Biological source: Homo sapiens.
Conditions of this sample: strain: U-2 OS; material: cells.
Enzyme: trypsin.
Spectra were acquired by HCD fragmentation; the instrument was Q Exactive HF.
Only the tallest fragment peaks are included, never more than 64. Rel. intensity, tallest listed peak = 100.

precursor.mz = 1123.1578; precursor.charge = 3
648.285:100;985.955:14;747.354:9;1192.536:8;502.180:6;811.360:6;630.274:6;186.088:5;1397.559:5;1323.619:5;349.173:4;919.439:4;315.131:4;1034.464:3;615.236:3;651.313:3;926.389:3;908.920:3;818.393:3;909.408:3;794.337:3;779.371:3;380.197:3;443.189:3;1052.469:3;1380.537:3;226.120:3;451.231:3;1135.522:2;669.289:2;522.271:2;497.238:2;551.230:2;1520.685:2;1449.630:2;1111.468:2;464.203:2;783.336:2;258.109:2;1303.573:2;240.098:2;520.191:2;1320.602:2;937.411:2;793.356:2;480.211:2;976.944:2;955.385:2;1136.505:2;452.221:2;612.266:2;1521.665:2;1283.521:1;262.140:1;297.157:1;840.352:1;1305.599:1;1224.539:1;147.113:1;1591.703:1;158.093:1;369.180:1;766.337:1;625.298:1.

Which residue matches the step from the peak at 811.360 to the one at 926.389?
The separation is 115.029, consistent with aspartate (D) at residue mass 115.027.

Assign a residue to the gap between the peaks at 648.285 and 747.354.
The peaks are 99.069 apart, matching valine (V) with residue mass 99.068.

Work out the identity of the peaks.
147.113 → y1
158.093 → a2
186.088 → b2
226.120 → int PQ
240.098 → int EQ-18
258.109 → int EQ
262.140 → y2
297.157 → int PQA
315.131 → b3
349.173 → y3
369.180 → int N[+0.9840]GPV
380.197 → int PGPQ
443.189 → b4
451.231 → int PGPQA
464.203 → y4
497.238 → int PVDGQ
502.180 → int PSDSD
522.271 → int PGPQAA
551.230 → y5
615.236 → b6
625.298 → int PQAAEQ
630.274 → y6-18
648.285 → y6
747.354 → y7
793.356 → b8-18
794.337 → b8-17
811.360 → b8
818.393 → y8
908.920 → y18^2
919.439 → y9
926.389 → b9
976.944 → y20-18^2
985.955 → y20^2
1034.464 → y10
1111.468 → b11
1135.522 → y11
1192.536 → y12
1283.521 → b13
1303.573 → y13-17
1320.602 → y13
1380.537 → b14-17
1397.559 → b14
1449.630 → y14
1520.685 → y15
1591.703 → y16

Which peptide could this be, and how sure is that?
NAEQN[+0.9840]GPVDGQGDNPGPQAAEQGTDTAVPSDSDK, very likely, 95%

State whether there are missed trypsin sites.
No, none.

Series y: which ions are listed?
y1, y2, y3, y4, y5, y6, y7, y8, y9, y10, y11, y12, y13, y14, y15, y16, y18 and y20.

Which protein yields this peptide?
Heat shock 70 kDa protein 4 (HSPA4, P34932), residues 799 to 832.